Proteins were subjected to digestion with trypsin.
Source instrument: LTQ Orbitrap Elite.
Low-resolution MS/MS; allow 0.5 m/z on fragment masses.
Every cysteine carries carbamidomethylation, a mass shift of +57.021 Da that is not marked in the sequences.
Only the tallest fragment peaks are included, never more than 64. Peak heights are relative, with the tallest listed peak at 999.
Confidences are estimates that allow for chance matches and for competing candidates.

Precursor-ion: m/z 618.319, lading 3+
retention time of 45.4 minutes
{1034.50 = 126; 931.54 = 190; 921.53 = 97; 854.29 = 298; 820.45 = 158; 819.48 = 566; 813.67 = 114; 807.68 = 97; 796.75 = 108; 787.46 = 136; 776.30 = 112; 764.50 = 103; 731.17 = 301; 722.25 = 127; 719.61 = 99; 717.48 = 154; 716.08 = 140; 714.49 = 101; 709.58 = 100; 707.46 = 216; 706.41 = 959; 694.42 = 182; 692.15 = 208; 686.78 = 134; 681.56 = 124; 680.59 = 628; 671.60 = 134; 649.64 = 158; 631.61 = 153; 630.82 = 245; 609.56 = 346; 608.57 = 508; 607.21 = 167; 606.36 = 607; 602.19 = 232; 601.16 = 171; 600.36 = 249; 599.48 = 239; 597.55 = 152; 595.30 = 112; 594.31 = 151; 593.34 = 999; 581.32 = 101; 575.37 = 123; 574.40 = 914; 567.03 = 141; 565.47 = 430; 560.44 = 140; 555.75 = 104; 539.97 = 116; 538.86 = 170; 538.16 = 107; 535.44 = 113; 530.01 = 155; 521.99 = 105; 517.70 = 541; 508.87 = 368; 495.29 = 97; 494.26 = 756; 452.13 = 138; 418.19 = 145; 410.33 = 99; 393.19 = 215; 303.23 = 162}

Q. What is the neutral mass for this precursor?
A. Taking the proton mass 1.00728 off the m/z and then multiplying by 3 gives 1851.935 Da.

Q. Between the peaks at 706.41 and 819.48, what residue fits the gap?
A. A gap of 113.07 fits leucine or isoleucine (L/I), residue mass 113.08.

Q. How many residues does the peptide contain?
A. It has 16 residues.

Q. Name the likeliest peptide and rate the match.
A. LNRYEEASALLVTMDK
Assignment confidence: 99%

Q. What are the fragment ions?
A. 593.34 (y5), 706.41 (y6), 574.40 (b10++), 494.26 (y4), 680.59 (b12++), 819.48 (y7), 517.70 (b9++), 565.47 (b10-H2O++), 508.87 (b9-H2O++), 731.17 (b13++), 630.82 (b11++), 707.46 (y6 isotope), 393.19 (y3), 820.45 (y7 isotope), 594.31 (y5 isotope), 787.46 (b14-H2O++ or b6-H2O), 1034.50 (b9), 813.67 (y14++), 495.29 (y4 isotope)

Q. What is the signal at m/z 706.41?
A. You are looking at y6 at m/z 706.41, which corresponds to the last 6 residues (LVTMDK), charge 1+.

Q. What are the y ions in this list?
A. y3, y4, y5, y6, y7 and y14.

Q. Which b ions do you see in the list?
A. b9, b10, b11, b12 and b13.

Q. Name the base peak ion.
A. Peak m/z 593.34 -> y5: the last 5 residues (VTMDK), charge 1+.